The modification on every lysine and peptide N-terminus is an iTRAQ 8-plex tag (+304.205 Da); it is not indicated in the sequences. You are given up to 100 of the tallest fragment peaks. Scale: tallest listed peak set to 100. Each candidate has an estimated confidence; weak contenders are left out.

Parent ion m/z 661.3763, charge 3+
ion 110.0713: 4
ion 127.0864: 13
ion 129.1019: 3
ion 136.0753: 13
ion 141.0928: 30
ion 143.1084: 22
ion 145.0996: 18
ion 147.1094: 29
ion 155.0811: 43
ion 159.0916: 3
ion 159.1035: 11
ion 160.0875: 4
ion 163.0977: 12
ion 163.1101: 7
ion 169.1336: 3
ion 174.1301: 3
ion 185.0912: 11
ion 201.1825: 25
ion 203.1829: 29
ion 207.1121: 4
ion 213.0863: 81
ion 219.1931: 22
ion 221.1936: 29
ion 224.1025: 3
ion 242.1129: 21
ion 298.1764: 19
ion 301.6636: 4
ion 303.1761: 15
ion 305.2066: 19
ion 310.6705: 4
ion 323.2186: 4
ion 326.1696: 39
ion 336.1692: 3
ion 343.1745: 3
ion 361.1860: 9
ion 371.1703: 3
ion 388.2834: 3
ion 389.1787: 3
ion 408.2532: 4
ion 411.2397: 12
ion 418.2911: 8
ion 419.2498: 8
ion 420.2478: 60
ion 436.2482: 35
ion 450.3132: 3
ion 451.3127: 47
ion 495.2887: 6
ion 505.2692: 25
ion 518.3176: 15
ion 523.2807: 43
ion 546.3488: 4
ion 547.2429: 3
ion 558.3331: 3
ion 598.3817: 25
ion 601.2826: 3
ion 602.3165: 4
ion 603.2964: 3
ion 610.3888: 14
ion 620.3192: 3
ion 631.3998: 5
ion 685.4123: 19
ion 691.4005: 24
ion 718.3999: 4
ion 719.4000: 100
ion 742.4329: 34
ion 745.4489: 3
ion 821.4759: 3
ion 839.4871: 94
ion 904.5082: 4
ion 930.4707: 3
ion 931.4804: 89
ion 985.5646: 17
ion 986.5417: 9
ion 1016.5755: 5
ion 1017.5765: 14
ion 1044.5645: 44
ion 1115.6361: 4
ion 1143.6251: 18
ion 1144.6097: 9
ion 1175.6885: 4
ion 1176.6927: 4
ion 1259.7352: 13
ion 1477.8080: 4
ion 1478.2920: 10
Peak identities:
719.40	b4
839.49	y5
931.48	b6
213.09	internal-PD
420.25	y5^2
451.31	y1
1044.56	b7
523.28	b2
155.08	internal-PG
326.17	internal-PDL
436.25	b1
742.43	y4
598.38	y2
505.27	b2-18
691.40	a4
242.11	internal-PGS
685.41	y3
1143.63	b8
127.09	internal-PG-28
411.24	y5-18^2
185.09	internal-SP
495.29	a2
602.32	b3-18
408.25	a1
1115.64	a8
389.18	internal-PGSF
224.10	internal-PGS-18
821.48	y5-18
Peptide candidates:
1) MSPVPDLVPGSFK (99%)
PTMs: only the fixed ones
Molecular formula: C77[13C]14H148N20[15N]2O24S
Calculated mass: 1981.1168 Da
Matched intensity: 63%
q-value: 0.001
Stretches of unproven order: P3-V4, P5-D6

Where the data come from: Experimental condition: organism: Mus musculus; strain: C57BL/6; material: circulating small extracellular vesicles from blood; extract: ultracentrifugation-purified small extracellular vesicles, tryptic peptides; diet: control diet and high fat diet samples mixed (iTRAQ). Digestion: trypsin. Tandem mass spectra were obtained on Q Exactive.